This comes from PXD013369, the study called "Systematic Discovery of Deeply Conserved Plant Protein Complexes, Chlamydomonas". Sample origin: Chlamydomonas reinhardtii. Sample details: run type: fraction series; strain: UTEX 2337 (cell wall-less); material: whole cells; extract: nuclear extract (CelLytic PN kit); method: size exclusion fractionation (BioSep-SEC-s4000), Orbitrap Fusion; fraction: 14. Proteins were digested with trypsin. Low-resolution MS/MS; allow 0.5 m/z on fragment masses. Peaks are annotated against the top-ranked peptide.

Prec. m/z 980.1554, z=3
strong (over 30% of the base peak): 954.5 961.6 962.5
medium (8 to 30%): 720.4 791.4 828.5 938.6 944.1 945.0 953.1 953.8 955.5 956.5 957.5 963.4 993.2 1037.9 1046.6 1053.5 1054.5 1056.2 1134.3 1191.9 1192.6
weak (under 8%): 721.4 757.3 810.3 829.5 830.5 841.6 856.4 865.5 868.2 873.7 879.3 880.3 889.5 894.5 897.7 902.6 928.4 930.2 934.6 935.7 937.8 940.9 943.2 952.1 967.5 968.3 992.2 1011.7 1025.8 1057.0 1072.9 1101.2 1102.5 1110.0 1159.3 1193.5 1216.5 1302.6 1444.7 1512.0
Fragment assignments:
| m/z | ion |
|---|---|
| 720.4 | y6 |
| 721.4 | y6 M+1 |
| 791.4 | y7 |
| 810.3 | b9-H2O |
| 828.5 | b9 |
| 829.5 | b9 M+1 |
| 954.5 | y8 |
| 955.5 | y8 M+1 |
| 956.5 | b10 |
| 957.5 | b10 M+1 |
| 993.2 | b20++ |
| 1053.5 | y9 or b11 |
| 1056.2 | y19++ |
| 1110.0 | b22++ |
| 1134.3 | y21++ |
| 1191.9 | y22++ |
| 1216.5 | y10 |
| 1444.7 | y13 |
Call: AETALADGVQPNLDVGNGYVYAPELSFK
Posterior probability: 90%
Modified residues: none; Elemental formula: C132H200N32O44; Intensity explained: 33%; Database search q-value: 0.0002; Protein: Uncharacterized protein (CHLRE_12g554350v5, A0A2K3D5W8); Protein positions: 135-162; Protein's organism: Chlamydomonas reinhardtii; Neutral mass: 2937.444 Da; Residues the ladder does not order: A1-A6, G8-V9, P11-V15, G16-G18, Y19-V20, P23-K28